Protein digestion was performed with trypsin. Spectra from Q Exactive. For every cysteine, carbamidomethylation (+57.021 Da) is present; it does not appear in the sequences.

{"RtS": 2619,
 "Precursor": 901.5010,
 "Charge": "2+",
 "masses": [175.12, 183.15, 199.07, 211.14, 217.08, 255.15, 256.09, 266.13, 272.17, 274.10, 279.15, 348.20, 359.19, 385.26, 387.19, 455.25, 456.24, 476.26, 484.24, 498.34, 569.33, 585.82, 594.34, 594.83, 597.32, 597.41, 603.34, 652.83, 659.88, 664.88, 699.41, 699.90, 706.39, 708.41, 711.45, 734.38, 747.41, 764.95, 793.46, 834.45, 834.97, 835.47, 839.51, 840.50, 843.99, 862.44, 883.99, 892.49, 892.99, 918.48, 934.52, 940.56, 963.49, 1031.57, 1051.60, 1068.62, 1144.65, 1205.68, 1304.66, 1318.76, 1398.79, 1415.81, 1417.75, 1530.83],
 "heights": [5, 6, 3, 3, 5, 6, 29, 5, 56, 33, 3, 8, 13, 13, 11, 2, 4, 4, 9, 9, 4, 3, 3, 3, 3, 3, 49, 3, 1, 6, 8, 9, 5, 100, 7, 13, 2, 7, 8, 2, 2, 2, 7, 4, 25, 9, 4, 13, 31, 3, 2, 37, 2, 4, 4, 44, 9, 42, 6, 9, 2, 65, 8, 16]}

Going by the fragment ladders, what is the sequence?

The 2+ precursor at m/z 901.5010 corresponds to a neutral mass of 1800.987 Da.

The y series is read from the C-terminus and starts from water plus a proton (19.018):
y1 175.12: +156.10 = R
y2 272.17: +97.05 = P
y3 385.26: +113.09 = L/I
y4 498.34: +113.08 = L/I
y5 597.41: +99.07 = V
y6 711.45: +114.04 = N
y7 839.51: +128.06 = Q
y8 940.56: +101.05 = T
y9 1068.62: +128.06 = Q
y10 1205.68: +137.06 = H
y11 1318.76: +113.08 = L/I
y12 1415.81: +97.05 = P
Between the last y ion and the whole peptide (MH+): 386.18 = a stretch that the mass alone does not identify

Reading the b ions from the N-terminus, with a proton (1.007) as the start:
b2 217.08: +216.07 = possibly D + T, or E + S
b3 274.10: +57.02 = G
b4 387.19: +113.09 = L/I
b5 484.24: +97.05 = P
b6 597.32: +113.08 = L/I
b7 734.38: +137.06 = H
b8 862.44: +128.06 = Q
b9 963.49: +101.05 = T
b? 1304.66: +341.17 = a stretch that the mass alone does not identify
b? 1417.75: +113.09 = L/I
b? 1530.83: +113.08 = L/I
The whole peptide (MH+ - H2O) lies 253.15 above the last b ion, matching possibly P + R

Putting the steps together: <216.07>GLPLHQTQNVLLPR. This is not a full sequence. Read L as L or I.

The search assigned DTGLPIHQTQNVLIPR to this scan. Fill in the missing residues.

216.07: DT, 216.075 by calculation
Peptide mass: 1800.985 Da (calculated).

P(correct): 0.99
Assigned peaks:
m/z 175.12: y1
m/z 183.15: internal LP-CO
m/z 199.07: b2-H2O
m/z 211.14: internal LP
m/z 217.08: b2
m/z 255.15: y2-NH3
m/z 256.09: b3-H2O
m/z 266.13: internal HQ
m/z 272.17: y2
m/z 274.10: b3
m/z 348.20: internal PIH
m/z 359.19: a4
m/z 385.26: y3
m/z 387.19: b4
m/z 456.24: a5
m/z 476.26: internal PIHQ
m/z 484.24: b5
m/z 498.34: y4
m/z 569.33: a6
m/z 594.34: y10-H2O 2+
m/z 594.83: y10-NH3 2+
m/z 597.32: b6
m/z 597.41: y5
m/z 603.34: y10 2+
m/z 652.83: b12 2+
m/z 659.88: y11 2+
m/z 699.41: y12-H2O 2+
m/z 699.90: y12-NH3 2+
m/z 706.39: a7
m/z 708.41: y12 2+
m/z 711.45: y6
m/z 734.38: b7
m/z 764.95: y13 2+
m/z 793.46: y14 2+
m/z 834.45: a8
m/z 834.97: y15-H2O 2+
m/z 835.47: y15-NH3 2+
m/z 839.51: y7
m/z 843.99: y15 2+
m/z 862.44: b8
m/z 892.49: precursor-H2O 2+
m/z 892.99: precursor-NH3 2+
m/z 940.56: y8
m/z 963.49: b9
m/z 1051.60: y9-NH3
m/z 1068.62: y9
m/z 1205.68: y10
m/z 1304.66: b12
m/z 1318.76: y11
m/z 1398.79: y12-NH3
m/z 1415.81: y12
m/z 1417.75: b13
m/z 1530.83: b14